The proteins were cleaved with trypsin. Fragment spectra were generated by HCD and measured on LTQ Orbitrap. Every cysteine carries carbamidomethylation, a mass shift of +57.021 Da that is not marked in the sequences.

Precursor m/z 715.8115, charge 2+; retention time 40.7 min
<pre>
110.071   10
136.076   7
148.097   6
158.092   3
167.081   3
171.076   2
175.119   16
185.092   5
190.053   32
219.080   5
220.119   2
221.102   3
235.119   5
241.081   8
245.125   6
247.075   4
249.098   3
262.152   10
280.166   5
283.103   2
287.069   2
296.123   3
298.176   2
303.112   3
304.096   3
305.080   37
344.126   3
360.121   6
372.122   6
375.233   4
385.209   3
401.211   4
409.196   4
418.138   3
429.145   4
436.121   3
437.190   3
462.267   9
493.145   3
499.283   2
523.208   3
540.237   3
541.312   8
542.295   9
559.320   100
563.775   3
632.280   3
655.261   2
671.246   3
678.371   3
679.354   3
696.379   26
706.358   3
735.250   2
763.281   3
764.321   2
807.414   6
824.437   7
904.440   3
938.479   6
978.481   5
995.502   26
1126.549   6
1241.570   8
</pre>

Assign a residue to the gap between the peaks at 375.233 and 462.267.
They sit 87.034 apart, and that matches serine (S) (residue mass 87.032).

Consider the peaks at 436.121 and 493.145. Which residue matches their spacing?
The gap amounts to 57.024; the matching residue is glycine (G) at residue mass 57.021.

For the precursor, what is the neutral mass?
Applying (m/z − 1.00728) × 2 yields 1429.608 Da.

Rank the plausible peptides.
[Acetyl]-M[Oxidation]DMGNQHPSISR (99%)

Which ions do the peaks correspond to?
110.071 [imm(H)]; 158.092 [y1-NH3]; 167.081 [int. PS-H2O]; 175.119 [y1]; 185.092 [int. PS]; 190.053 [b1]; 219.080 [int. DM-CO]; 235.119 [int. HP]; 241.081 [b2-CH4SO]; 245.125 [y2-NH3]; 247.075 [int. DM]; 262.152 [y2]; 280.166 [int. PSI-H2O]; 287.069 [b2-H2O]; 298.176 [int. PSI]; 303.112 [int. MGN]; 304.096 [int. DMG]; 305.080 [b2]; 372.122 [b3-CH4SO]; 375.233 [y3]; 385.209 [int. PSIS]; 418.138 [int. DMGN]; 429.145 [b4-CH4SO]; 436.121 [b3]; 437.190 [int. GNQH]; 462.267 [y4]; 493.145 [b4]; 541.312 [y5-H2O]; 542.295 [y5-NH3]; 559.320 [y5]; 563.775 [y10(2+)]; 671.246 [b6-CH4SO]; 678.371 [y6-H2O]; 679.354 [y6-NH3]; 696.379 [y6]; 735.250 [b6]; 807.414 [y7-NH3]; 824.437 [y7]; 938.479 [y8]; 978.481 [y9-NH3]; 995.502 [y9]; 1126.549 [y10]; 1241.570 [y11]

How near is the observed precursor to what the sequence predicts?
The calculated m/z equals 715.8112; accordingly, the error equals +0.4 ppm.

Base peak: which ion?
m/z 559.320 is labelled y5, which refers to the last 5 residues (PSISR), charge 1+.